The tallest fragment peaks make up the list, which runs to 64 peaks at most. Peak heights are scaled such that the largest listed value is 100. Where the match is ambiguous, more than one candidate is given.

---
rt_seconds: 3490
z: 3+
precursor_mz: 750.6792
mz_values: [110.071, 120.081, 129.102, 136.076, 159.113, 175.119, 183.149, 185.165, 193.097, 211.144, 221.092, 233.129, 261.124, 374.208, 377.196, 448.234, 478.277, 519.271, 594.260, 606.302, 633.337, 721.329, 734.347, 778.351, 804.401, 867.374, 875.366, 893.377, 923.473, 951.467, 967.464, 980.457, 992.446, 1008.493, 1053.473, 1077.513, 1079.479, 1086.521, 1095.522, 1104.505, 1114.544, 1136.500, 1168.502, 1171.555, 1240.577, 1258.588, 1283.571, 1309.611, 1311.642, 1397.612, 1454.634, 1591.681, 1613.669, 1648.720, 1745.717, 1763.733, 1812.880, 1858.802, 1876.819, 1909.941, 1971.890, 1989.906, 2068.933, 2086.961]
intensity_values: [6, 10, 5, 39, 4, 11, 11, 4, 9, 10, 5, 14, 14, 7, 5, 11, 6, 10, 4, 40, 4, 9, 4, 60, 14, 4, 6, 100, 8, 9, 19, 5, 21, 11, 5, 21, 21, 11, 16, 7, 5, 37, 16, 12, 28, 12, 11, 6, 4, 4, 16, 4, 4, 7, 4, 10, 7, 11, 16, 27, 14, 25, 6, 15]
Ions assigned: y1 at 175.12; y3 at 377.20; y4 at 448.23; y5 at 519.27; y6 at 606.30; y7 at 721.33; y8 at 778.35; y9 at 893.38; y10 at 992.45; y11 at 1079.48; y12 at 1136.50; y13 at 1283.57; y14 at 1397.61; y15 at 1454.63; y16 at 1591.68; y17 at 1648.72; y18 at 1763.73; y19 at 1876.82; y20 at 1989.91; y21 at 2086.96; b2 at 261.12; b3 at 374.21; b9 at 967.46; b11 at 1171.56; b12 at 1258.59; y9-H2O at 875.37; y18-H2O at 1745.72; y19-H2O at 1858.80; y20-H2O at 1971.89; y21-H2O at 2068.93; b12-H2O at 1240.58; a2 at 233.13; internal PL-CO at 183.15; internal PL at 211.14; internal PLIDGH at 633.34; imm. H at 110.07; imm. F at 120.08; imm. Y at 136.08
Putative IDs: {"YPLIDGHGNFGSVDGDSAAAMR": 0.99}
Mass error: -0.6 ppm
Share of listed intensity explained: 75%
Cleavages seen: 20 of 21
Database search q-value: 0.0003

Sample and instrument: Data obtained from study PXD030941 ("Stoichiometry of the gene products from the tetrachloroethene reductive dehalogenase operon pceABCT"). For digestion, trypsin was used. Recorded on Orbitrap Exploris 480.